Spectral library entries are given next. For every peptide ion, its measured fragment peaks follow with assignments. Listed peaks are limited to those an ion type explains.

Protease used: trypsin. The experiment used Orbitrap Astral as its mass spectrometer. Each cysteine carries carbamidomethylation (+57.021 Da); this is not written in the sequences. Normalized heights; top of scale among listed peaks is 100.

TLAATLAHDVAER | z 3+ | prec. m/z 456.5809
175.118 16 y1
187.144 100 a2
215.139 24 b2
363.679 21 y6++
474.266 15 y4
506.262 16 y9++
506.765 19 y9++ isotope
541.783 15 y10++
577.300 35 y11++
726.352 20 y6
797.389 29 y7
Reliability: firm, 99%

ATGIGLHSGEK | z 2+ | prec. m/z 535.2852
110.071 26 immonium H
145.097 24 a2
147.113 24 y1
173.092 32 b2
212.103 45 b3-H2O
420.208 35 y4
499.765 33 y10++
526.280 24 parent-H2O++
557.267 41 y5
727.373 100 y7
897.478 71 y9
Reliability: firm, 99%

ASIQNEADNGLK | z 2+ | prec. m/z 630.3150
129.102 35 y1-H2O
147.112 29 y1
242.150 32 int(IQ)
254.149 31 b3-H2O
272.160 20 b3
431.260 27 y4
485.732 58 y9-H2O++
546.287 49 y5
617.323 34 y6
746.365 32 y7
860.410 100 y8
970.457 20 y9-H2O
971.443 59 y9-NH3
988.469 30 y9
989.472 36 y9 isotope
Reliability: firm, 99%

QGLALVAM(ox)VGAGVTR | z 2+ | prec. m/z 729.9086
168.077 15 b2-H2O
175.119 17 y1
186.087 45 b2
242.149 28 int(GLA)
271.176 15 a3
282.145 44 b3-NH3
299.171 86 b3
352.198 25 b4-H2O
353.181 100 b4-NH3
355.233 14 int(GLAL)
370.208 40 b4
432.256 14 y4
455.297 21 a5
466.266 43 b5-NH3
483.292 14 b5
560.314 49 y6
565.333 15 b6-NH3
659.383 22 y7
742.420 16 y8-CH4SO
806.418 21 y8
807.422 21 y8 isotope
813.457 60 y9-CH4SO
877.455 64 y9
912.525 36 y10-CH4SO
976.524 31 y10
1025.608 17 y11-CH4SO
Reliability: firm, 99%